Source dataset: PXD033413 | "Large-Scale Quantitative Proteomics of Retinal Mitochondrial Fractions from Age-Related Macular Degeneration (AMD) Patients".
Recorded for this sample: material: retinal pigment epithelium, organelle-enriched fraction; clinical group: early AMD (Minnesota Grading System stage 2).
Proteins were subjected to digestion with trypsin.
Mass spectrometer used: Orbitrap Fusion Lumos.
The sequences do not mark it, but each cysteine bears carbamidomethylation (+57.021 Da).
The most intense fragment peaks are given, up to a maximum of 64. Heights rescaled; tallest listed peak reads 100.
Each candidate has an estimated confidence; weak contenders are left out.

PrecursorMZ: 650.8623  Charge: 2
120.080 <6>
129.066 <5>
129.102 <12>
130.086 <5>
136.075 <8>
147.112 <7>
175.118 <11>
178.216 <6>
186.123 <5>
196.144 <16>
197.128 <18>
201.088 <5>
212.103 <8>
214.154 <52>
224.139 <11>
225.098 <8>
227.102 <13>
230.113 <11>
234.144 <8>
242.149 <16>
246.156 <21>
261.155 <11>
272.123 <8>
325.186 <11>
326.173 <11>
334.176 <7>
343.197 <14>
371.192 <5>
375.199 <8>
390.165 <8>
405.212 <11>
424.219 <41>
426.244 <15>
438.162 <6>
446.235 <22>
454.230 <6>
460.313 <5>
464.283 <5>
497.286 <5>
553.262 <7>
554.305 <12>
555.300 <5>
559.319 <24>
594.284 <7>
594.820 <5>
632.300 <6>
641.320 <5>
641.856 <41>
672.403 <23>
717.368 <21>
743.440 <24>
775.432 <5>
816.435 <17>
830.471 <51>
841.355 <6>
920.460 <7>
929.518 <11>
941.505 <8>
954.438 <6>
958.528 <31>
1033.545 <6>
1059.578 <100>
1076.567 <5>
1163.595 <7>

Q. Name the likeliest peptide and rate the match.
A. {"QITQSALLAEAR": 0.99}

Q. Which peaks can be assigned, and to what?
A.
* 1059.578 = y10
* 214.154 = a2
* 830.471 = y8
* 641.856 = precursor-H2O^2+
* 958.528 = y9
* 743.440 = y7
* 559.319 = y5
* 672.403 = y6
* 446.235 = y4
* 246.156 = y2
* 242.149 = b2
* 343.197 = b3
* 326.173 = b3-NH3
* 175.118 = y1
* 224.139 = b2-H2O
* 230.113 = internal TQ
* 325.186 = b3-H2O
* 375.199 = y3
* 212.103 = internal TQ-H2O
* 941.505 = y9-NH3
* 454.230 = b4-NH3
* 201.088 = internal AE
Looks chimeric with: AAEVLVYGAPPGR, 2+, precursor 650.35. Ions: b3 272.123, b4 371.192, y4 426.244, y5 497.286, y6 554.305, y7 717.368, y8 816.435, y9 929.518